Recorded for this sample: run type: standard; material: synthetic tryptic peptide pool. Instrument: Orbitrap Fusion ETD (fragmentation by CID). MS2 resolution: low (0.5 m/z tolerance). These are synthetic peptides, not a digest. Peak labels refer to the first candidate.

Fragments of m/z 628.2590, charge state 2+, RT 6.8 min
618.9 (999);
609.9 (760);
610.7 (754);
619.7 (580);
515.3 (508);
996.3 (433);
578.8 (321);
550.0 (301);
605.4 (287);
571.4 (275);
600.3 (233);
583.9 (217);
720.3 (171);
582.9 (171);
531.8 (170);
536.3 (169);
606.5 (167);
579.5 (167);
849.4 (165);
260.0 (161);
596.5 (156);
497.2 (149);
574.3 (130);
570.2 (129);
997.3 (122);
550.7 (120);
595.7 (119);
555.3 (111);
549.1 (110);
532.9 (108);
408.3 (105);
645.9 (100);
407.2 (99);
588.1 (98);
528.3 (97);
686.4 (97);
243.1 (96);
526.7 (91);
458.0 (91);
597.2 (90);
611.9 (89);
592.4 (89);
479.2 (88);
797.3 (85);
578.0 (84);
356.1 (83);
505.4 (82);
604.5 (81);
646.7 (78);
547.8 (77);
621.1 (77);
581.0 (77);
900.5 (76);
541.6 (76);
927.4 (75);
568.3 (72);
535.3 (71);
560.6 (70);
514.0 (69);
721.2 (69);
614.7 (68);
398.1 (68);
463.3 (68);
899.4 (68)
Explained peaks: y3 +TC(cam)K = 408.3, y4 +A = 479.2, y8 = 849.4, y9 +M(ox) = 996.3, y10++ +C(cam) = 578.8, b2 +VC(cam) = 260.0, b3 +M(ox) = 407.2, y5 or b4 = 536.3, y7 or b6 = 720.3, parent-H2O++ = 618.9, y9 isotope = 997.3
Candidate sequences:
1. VC(cam)M(ox)ESPGATC(cam)K | 0.99
Modified residues: carbamidomethylation on C2, oxidation on M3 and carbamidomethylation on C10
Share of listed intensity explained: 26%
Observed mass: 1254.503 Da
Stretches of unproven order: E4-G7, T9-K11